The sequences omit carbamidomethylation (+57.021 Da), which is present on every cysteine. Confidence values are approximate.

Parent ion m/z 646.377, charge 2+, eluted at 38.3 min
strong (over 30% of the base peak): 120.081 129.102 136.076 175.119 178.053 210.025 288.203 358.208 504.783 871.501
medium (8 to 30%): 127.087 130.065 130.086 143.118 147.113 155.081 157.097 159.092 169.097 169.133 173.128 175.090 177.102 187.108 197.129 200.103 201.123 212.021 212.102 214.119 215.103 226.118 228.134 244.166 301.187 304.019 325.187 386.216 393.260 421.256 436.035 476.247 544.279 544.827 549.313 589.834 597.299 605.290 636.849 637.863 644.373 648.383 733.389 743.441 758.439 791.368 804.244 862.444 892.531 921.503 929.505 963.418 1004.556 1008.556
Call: LGLHQVLQDLR (confidence 0.99)
Modified residues: none | Theoretical neutral mass: 1290.7408 Da | Intensity explained: 30% | Backbone bonds with an ion: 7 of 10 | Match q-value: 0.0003
Fragment assignments:
- 175.119: y1
- 288.203: y2
- 644.373: y5
- 743.441: y6
- 871.501: y7
- 1008.556: y8
- 504.783: y8++
- 589.834: y10++
- 421.256: b4
- 549.313: b5
- 648.383: b6
- 1004.556: b9
- 143.118: a2
- 393.260: a4
- 637.863: prec-NH3++

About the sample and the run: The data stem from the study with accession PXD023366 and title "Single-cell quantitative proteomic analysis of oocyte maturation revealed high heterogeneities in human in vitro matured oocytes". Source species: Homo sapiens. Sample conditions: material: oocyte (single cell); time: metaphase II; treatment: in vitro maturation. Digestion protease: trypsin. Instrument: Q Exactive HF (fragmentation by HCD).